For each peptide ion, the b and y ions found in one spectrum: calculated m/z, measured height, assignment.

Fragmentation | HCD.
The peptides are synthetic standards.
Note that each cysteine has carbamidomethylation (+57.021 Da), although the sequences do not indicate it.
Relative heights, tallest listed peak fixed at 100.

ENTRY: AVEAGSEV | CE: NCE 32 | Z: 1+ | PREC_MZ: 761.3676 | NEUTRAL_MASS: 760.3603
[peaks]
171.113=89 <b2>
247.129=12 <y2>
300.155=100 <b3>
334.161=12 <y3>
371.193=24 <b4>
391.182=6 <y4>
428.214=14 <b5>
462.219=22 <y5>
515.246=15 <b6>
591.262=11 <y6>
644.289=7 <b7>
//

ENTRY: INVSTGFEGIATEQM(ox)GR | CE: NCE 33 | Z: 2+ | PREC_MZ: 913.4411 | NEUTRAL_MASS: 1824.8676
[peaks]
175.119=3 <y1>
228.134=100 <b2>
232.140=7 <y2>
327.203=21 <b3>
379.176=5 <y3>
414.235=5 <b4>
507.234=14 <y4>
515.282=3 <b5>
636.277=11 <y5>
656.304=3 <y12++>
719.372=3 <b7>
737.325=24 <y6>
808.362=52 <y7>
848.415=3 <b8>
905.436=3 <b9>
921.446=9 <y8>
978.467=47 <y9>
1018.520=1 <b10>
1107.510=28 <y10>
1190.605=12 <b12>
1254.578=13 <y11>
1311.600=27 <y12>
1412.647=17 <y13>
1499.679=17 <y14>
1598.748=2 <y15>
//

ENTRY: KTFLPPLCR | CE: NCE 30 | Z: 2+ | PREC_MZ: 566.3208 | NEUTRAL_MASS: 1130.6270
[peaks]
175.119=2 <y1>
230.150=7 <b2>
321.673=7 <y5++>
377.218=2 <b3>
490.302=11 <b4>
545.286=7 <y4>
642.339=100 <y5>
755.423=15 <y6>
902.492=35 <y7>
1003.539=29 <y8>
//

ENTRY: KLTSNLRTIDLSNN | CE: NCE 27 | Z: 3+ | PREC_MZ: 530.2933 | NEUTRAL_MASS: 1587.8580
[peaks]
133.061=52 <y1>
242.186=4 <b2>
247.104=18 <y2>
334.136=4 <y3>
407.251=2 <b7++>
457.775=2 <b8++>
514.317=15 <b9++>
544.309=1 <b5>
571.830=96 <b10++>
628.372=100 <b11++>
671.888=70 <b12++>
728.910=58 <b13++>
1142.653=1 <b10>
//

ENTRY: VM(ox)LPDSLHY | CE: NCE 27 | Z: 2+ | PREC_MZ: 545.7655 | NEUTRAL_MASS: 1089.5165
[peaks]
182.081=10 <y1>
247.111=77 <b2>
319.140=18 <y2>
360.195=23 <b3>
366.172=4 <y6++>
422.714=3 <y7++>
432.224=2 <y3>
455.229=5 <b8++>
496.231=7 <y8++>
519.256=8 <y4>
634.283=4 <y5>
731.336=100 <y6>
772.391=2 <b7>
844.420=71 <y7>
991.455=8 <y8>
//

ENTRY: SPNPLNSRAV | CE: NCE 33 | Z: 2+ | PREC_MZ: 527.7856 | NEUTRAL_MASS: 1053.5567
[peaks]
185.092=16 <b2>
299.135=4 <b3>
345.224=1 <y3>
378.722=21 <y7++>
432.257=7 <y4>
435.743=3 <y8++>
484.270=6 <y9++>
546.299=23 <y5>
659.383=14 <y6>
756.436=100 <y7>
870.479=28 <y8>
//

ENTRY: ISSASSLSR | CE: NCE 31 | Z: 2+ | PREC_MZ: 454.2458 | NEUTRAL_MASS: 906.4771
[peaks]
175.119=6 <y1>
201.123=23 <b2>
262.151=4 <y2>
288.155=2 <b3>
375.235=5 <y3>
462.267=13 <y4>
549.299=37 <y5>
620.336=23 <y6>
707.368=98 <y7>
794.400=100 <y8>
//

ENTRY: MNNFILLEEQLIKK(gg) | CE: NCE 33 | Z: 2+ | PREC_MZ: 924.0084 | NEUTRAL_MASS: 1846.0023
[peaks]
246.091=49 <b2>
261.156=32 <y1>
360.134=58 <b3>
389.251=100 <y2>
502.335=35 <y3>
507.202=55 <b4>
615.419=14 <y4>
620.286=22 <b5>
733.370=9 <b6>
743.477=9 <y5>
846.454=5 <b7>
872.520=22 <y6>
975.497=3 <b8>
1001.563=50 <y7>
1104.539=3 <b9>
1114.647=60 <y8>
1227.731=81 <y9>
1232.598=2 <b10>
1340.815=34 <y10>
1345.682=3 <b11>
1487.883=11 <y11>
1601.926=2 <y12>
//

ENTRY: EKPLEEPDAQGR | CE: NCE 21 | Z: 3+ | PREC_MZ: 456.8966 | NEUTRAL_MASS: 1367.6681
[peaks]
216.122=3 <y4++>
232.140=10 <y2>
322.162=100 <y6++>
360.199=12 <y3>
363.687=3 <b6++>
386.683=2 <y7++>
431.236=19 <y4>
468.282=2 <b4>
546.263=18 <y5>
556.273=11 <y10++>
597.324=6 <b5>
643.316=43 <y6>
726.367=17 <b6>
772.358=2 <y7>
938.447=1 <b8>
//

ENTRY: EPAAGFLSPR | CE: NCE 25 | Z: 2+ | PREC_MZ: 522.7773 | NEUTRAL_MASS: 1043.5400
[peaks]
175.119=2 <y1>
227.103=2 <b2>
272.172=21 <y2>
298.140=1 <b3>
310.182=2 <y5++>
338.692=2 <y6++>
359.204=58 <y3>
369.177=3 <b4>
374.211=5 <y7++>
409.730=7 <y8++>
458.256=12 <y9++>
472.288=52 <y4>
619.356=30 <y5>
676.378=100 <y6>
747.415=22 <y7>
818.452=25 <y8>
//

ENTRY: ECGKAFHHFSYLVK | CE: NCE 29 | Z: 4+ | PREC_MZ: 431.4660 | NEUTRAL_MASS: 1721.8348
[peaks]
147.113=100 <y1>
246.181=59 <y2>
359.265=37 <y3>
447.248=14 <y7++>
475.197=38 <b4>
484.214=40 <b8++>
515.777=35 <y8++>
522.329=28 <y4>
546.234=18 <b5>
557.748=14 <b9++>
589.311=24 <y9++>
601.264=35 <b10++>
609.361=30 <y5>
682.796=21 <b11++>
739.338=4 <b12++>
756.429=19 <y6>
830.361=47 <b7>
893.488=30 <y7>
//

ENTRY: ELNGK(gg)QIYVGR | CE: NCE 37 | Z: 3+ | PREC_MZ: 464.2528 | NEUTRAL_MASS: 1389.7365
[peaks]
175.119=29 <y1>
232.140=28 <y2>
243.134=4 <b2>
331.209=53 <y3>
494.272=100 <y4>
607.356=36 <y5>
656.336=2 <b5>
735.415=20 <y6>
784.395=1 <b6>
1034.574=2 <y8>
//